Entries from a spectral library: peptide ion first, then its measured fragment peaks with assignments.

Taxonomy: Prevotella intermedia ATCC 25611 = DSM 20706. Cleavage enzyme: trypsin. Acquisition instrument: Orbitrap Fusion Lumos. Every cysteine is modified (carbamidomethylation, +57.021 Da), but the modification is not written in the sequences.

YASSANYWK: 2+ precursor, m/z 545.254
BEGIN PEAKS
136.077/999 "immonium Y",
207.114/491 "a(2)+",
855.407/268 "y(7)+",
129.103/232 "y(1)-H2O+",
235.110/173 "b(2)+",
333.195/131 "y(2)+",
86.097/127,
926.445/127 "y(8)+",
147.114/117 "y(1)+",
407.245/102,
175.120/97,
84.081/90 "immonium K-NH3",
849.384/87,
132.077/82,
496.260/65 "y(3)+",
110.072/62,
130.087/58 "y(1)-NH3+",
768.374/58 "y(6)+",
136.070/55,
143.082/54,
488.778/51,
249.162/50,
681.341/45 "y(5)+",
610.304/45 "y(4)+",
749.390/42,
197.130/42,
523.218/40,
120.081/39,
406.744/39,
360.154/39 "internal SSAN",
398.732/38,
964.519/37,
159.093/36 "immonium W",
115.087/35,
136.067/35,
101.071/33,
930.551/32,
534.258/31,
226.084/31,
87.056/31 "immonium N",
705.358/29,
538.295/28,
207.102/26,
915.519/26,
850.471/26,
795.468/26,
221.061/25,
505.210/24,
796.461/21,
639.367/21,
349.153/21 "internal ANY",
242.151/20,
162.092/20,
520.237/20,
159.077/20 "internal AS",
908.429/20 "y(8)-H2O+",
430.222/20,
200.141/19,
258.147/19,
175.072/19 "internal SS",
218.151/18,
495.222/18,
119.050/18,
304.164/18
END PEAKS
Posterior probability: 0.99

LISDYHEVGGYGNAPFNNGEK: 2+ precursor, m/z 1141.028
BEGIN PEAKS
805.383/999 "y(7)+",
858.398/651 "b(7)+",
729.356/390 "b(6)+",
1324.589/378 "y(13)+",
788.357/351 "y(7)-NH3+",
957.467/320 "b(8)+",
561.262/313 "y(5)+",
701.361/301 "a(6)+",
199.180/247 "a(2)+",
876.420/242 "y(8)+",
447.220/231 "y(4)+",
110.071/213 "immonium H",
632.230/208,
1423.658/206 "y(14)+",
1047.483/203 "y(10)+",
1476.672/183 "b(14)+",
333.177/178 "y(3)+",
830.403/172 "a(7)+",
267.108/169 "internal HE",
1406.634/157 "y(14)-NH3+",
227.175/157 "b(2)+",
1552.698/152 "y(15)+",
359.171/140 "internal PFN",
503.188/135 "internal SDYH",
1405.636/134 "b(13)+",
544.237/132 "y(5)-NH3+",
301.129/131 "internal YH",
745.315/122,
147.112/118 "y(1)+",
1014.486/118 "b(9)+",
430.171/116 "internal YHE",
731.299/113,
1071.510/110 "b(10)+",
1307.565/108 "y(13)-NH3+",
845.381/102 "y(16)++",
659.278/97 "internal PFNNGE",
1234.573/93 "b(11)+",
1250.518/93,
708.331/92 "y(6)+",
885.383/92,
429.234/90 "b(4)+",
348.166/88 "internal HEV-H2O",
479.213/87 "internal ISDY",
1267.565/86 "y(12)+",
616.273/85,
787.371/84 "b(15)++",
473.214/84 "internal PFNN",
642.251/82,
475.193/80,
929.470/78 "a(8)+",
564.303/70,
1210.548/69 "y(11)+",
840.388/68 "b(7)-H2O+",
217.133/68 "internal PF-CO",
844.382/67,
129.102/64 "y(1)-H2O+",
990.464/63 "y(9)+",
258.144/63 "y(2)-H2O+",
545.198/61 "internal DYHE",
530.237/59 "internal PFNNG",
1689.751/58 "y(16)+",
245.128/57 "internal PF",
178.133/57,
366.178/56 "internal HEV"
END PEAKS
Posterior probability: 0.99

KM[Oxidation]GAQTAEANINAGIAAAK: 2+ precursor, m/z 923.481
BEGIN PEAKS
859.504/999,
891.979/728 "prec-CH4SO++ iso1",
129.102/554 "y(1)-H2O+",
178.244/533,
891.476/503 "prec-CH4SO++",
360.224/447 "y(4)+",
750.417/361,
147.113/315 "y(1)+",
849.477/281,
289.186/255 "y(3)+",
883.463/245,
218.150/241 "y(2)+",
251.150/239,
1314.708/237 "y(14)+",
311.183/220,
569.305/193 "b(6)-CH4SO+",
779.890/190,
601.365/186 "y(7)+",
500.271/181,
1213.637/180 "y(13)+",
655.329/173,
942.532/171 "y(10)+",
530.330/166 "y(6)+",
514.301/162,
242.151/162 "internal AGI",
228.134/161,
1131.385/155,
1024.586/154,
1374.662/154,
1398.698/153,
722.424/150,
216.133/145,
799.407/144,
1013.574/141 "y(11)+",
355.670/140,
199.144/140,
110.071/138,
314.171/137,
1142.602/136 "y(12)+",
173.128/131,
171.149/130,
1033.489/130,
625.192/129,
338.550/126,
464.258/124,
261.162/121,
411.084/119,
216.806/114,
575.477/114,
168.861/112,
203.849/112,
159.996/99,
144.689/98,
130.086/97 "y(1)-NH3+",
104.641/93,
126.037/86,
109.319/82,
108.882/79,
111.505/76,
111.263/74
END PEAKS
Posterior probability: 0.99